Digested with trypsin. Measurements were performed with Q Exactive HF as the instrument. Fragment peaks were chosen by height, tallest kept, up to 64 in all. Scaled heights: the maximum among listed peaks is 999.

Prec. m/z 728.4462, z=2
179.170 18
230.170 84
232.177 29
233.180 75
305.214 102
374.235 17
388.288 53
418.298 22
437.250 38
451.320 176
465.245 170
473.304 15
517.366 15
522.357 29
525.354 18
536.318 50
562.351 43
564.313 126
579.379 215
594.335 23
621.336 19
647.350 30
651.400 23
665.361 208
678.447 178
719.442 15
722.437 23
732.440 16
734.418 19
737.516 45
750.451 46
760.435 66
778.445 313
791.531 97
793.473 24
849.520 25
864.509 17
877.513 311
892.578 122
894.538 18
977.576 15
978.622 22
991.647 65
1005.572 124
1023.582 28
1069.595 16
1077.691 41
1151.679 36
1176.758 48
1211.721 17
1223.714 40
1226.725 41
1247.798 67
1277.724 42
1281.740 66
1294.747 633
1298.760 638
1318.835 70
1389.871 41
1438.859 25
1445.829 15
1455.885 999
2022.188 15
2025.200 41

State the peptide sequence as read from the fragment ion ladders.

In neutral form, the 2+ precursor at m/z 728.4462 has a mass of 1454.878 Da.

Here is the y series, read from the C-terminus and starting from water plus a proton (19.018):
y1 451.320: +432.302 = K(+304.21)
y2 579.379: +128.059 = Q
y3 678.447: +99.068 = V
y4 791.531: +113.084 = L/I
y5 892.578: +101.047 = T
y6 991.647: +99.069 = V
Between the last y ion and the whole peptide (MH+): 464.24 = C(+57.02) with the terminal +304.21

The b series is read from the N-terminus and starts from a proton (1.007):
b1 465.245: +464.238 = C(+57.02) with the terminal +304.21
b2 564.313: +99.068 = V
b3 665.361: +101.048 = T
b4 778.445: +113.084 = L/I
b5 877.513: +99.068 = V
b6 1005.572: +128.059 = Q
Subtract the last b ion from the whole peptide (MH+, less water): 432.30 = K(+304.21)

So the match is (tmtpro)-C(cam)VTLVQK(tmtpro), and its mass works out to 1454.878 Da. The ladders do not distinguish L from I.

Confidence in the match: 99%
Assignments:
- 305.214: intact tag
- 437.250: a_1
- 451.320: y_1
- 465.245: b_1
- 536.318: a_2
- 562.351: y_2-NH3
- 564.313: b_2
- 579.379: y_2
- 647.350: b_3-H2O
- 665.361: b_3
- 678.447: y_3
- 719.442: precursor-H2O 2+
- 750.451: a_4
- 760.435: b_4-H2O
- 778.445: b_4
- 791.531: y_4
- 849.520: a_5
- 877.513: b_5
- 892.578: y_5
- 977.576: a_6
- 991.647: y_6
- 1005.572: b_6
- 1455.885: precursor